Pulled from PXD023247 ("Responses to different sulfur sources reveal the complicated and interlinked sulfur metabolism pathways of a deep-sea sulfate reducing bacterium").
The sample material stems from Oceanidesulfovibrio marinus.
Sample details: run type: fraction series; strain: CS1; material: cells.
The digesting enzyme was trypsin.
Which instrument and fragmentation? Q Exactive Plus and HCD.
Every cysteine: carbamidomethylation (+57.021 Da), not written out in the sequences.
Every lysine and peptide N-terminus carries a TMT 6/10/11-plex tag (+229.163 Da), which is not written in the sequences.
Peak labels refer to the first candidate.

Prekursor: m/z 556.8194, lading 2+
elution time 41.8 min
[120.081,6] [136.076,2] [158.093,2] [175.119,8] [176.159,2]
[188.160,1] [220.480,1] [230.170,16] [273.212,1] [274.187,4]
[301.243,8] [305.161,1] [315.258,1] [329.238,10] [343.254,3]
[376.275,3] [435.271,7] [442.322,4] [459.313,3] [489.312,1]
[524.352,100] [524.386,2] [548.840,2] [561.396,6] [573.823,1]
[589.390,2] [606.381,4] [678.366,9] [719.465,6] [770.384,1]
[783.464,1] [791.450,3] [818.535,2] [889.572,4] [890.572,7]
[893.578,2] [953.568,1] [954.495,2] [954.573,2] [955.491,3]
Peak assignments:
230.170 → whole tag
678.366 → b4
175.119 → y1
435.271 → y3
120.081 → imm F
343.254 → b1
791.450 → b5
158.093 → y1-NH3
136.076 → imm Y
305.161 → y2-NH3
770.384 → y6
315.258 → a1
Possible peptides:
1. LYGDIFR | 98%
Modifications: only the fixed ones
Chemical formula: C50[13C]4H82N11[15N]O13
Calculated monoisotopic mass: 1111.6229 Da
Precursor error: +1.2 ppm
Bonds covered: 4 of 6